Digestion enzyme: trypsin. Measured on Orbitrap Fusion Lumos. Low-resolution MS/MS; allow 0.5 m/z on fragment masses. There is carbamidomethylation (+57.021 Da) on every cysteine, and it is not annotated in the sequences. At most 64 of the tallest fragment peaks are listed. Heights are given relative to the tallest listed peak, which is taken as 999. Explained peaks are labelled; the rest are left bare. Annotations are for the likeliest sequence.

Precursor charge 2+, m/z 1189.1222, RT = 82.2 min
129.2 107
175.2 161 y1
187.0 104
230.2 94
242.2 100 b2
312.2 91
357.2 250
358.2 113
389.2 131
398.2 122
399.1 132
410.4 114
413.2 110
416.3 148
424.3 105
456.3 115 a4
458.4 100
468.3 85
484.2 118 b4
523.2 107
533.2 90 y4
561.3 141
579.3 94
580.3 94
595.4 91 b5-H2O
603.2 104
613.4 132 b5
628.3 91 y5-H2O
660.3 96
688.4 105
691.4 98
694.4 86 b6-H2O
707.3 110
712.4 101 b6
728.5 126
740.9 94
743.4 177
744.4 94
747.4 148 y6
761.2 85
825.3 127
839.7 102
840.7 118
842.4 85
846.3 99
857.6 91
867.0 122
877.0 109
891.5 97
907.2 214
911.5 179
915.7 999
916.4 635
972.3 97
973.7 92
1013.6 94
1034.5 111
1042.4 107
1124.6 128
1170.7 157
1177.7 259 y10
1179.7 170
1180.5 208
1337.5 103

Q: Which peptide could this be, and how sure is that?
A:
#1 QLLEEVQSICPPHVTIMQVR (prob. 99%)

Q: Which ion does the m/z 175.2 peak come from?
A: For m/z 175.2, the assignment is y1: the last residue (R), charge 1+.

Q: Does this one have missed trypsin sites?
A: Zero.

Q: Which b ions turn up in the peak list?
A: b2, b4, b5 and b6.

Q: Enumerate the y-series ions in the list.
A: y1, y4, y6 and y10.